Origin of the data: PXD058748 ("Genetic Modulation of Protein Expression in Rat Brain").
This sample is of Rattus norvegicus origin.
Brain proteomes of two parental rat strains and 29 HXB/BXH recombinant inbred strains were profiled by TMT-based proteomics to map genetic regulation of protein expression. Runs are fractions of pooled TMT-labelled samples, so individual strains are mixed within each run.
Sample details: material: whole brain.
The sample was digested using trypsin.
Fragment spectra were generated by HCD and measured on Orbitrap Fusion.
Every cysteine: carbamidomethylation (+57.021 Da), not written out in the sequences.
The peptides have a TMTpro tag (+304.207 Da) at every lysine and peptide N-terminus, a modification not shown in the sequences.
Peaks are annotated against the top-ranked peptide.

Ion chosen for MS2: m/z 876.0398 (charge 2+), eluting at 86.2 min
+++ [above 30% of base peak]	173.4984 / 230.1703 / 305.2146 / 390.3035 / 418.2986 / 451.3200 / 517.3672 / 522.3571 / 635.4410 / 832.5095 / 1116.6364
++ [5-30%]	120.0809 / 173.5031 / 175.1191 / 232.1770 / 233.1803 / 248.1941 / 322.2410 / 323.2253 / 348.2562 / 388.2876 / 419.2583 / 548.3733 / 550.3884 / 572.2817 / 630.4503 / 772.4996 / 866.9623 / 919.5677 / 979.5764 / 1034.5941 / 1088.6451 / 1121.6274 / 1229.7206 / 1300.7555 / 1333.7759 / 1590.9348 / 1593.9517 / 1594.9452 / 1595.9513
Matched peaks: Imm-F at 120.0809, cleaved tag at 305.2146, a1+ at 390.3035, b1+ at 418.2986, y1+ at 451.3200, b2+ at 517.3672, y2+ at 522.3571, b3+ at 630.4503, y3+ at 635.4410, y4+ at 772.4996, b5+ at 832.5095, y5+ at 919.5677, b6+ at 979.5764, y6+ at 1034.5941, a7+ at 1088.6451, b7+ at 1116.6364, y7+ at 1121.6274, b8+ at 1229.7206, b9+ at 1300.7555, y9+ at 1333.7759
Putative peptide: IVISDFHLAK (99%)
Theoretical neutral mass: 1750.0638 Da
Precursor error: +0.7 ppm
Explained intensity: 65%
Bond coverage: 9 of 9
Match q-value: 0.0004
Protein: CaM kinase-like vesicle-associated protein (Camkv, Q63092)
Stretches of unproven order: none